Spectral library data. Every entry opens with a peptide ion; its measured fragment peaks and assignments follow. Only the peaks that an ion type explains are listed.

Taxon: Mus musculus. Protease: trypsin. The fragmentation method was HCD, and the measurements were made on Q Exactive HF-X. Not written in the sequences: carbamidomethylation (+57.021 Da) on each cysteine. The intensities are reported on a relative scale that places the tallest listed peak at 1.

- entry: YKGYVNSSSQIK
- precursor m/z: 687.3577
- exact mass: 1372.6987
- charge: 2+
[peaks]
101.071  0.05 (immonium Q); 129.102  1.00 (y1-H2O)
130.087  0.08 (y1-NH3); 136.076  0.07 (immonium Y)
147.114  0.11 (y1); 242.188  0.05 (y2-H2O)
260.198  0.12 (y2); 275.140  0.06 (b2-NH3)
292.167  0.12 (b2); 605.829  0.12 (y11(2+))
678.848  0.09 (prec-NH3(2+)); 763.400  0.12 (y7)
862.466  0.10 (y8); 1025.534  0.05 (y9)
1082.544  0.43 (y10)
Certainty: secure

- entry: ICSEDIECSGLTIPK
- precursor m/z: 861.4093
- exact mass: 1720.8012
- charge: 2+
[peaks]
129.102  0.28 (y1-H2O); 147.113  0.20 (y1)
226.155  0.12 (y2-H2O); 244.166  1.00 (y2)
246.127  0.23 (a2); 274.122  0.65 (b2)
357.250  0.13 (y3); 361.155  0.13 (b3)
472.185  0.08 (b4-H2O); 492.141  0.20 (int. CSED)
605.226  0.27 (b5); 628.407  0.11 (y6)
852.409  0.08 (prec-H2O(2+)); 852.902  0.10 (prec-NH3(2+))
875.462  0.26 (y8); 1004.513  0.47 (y9)
1117.592  0.16 (y10); 1232.613  0.20 (y11)
1448.687  0.41 (y13)
Certainty: secure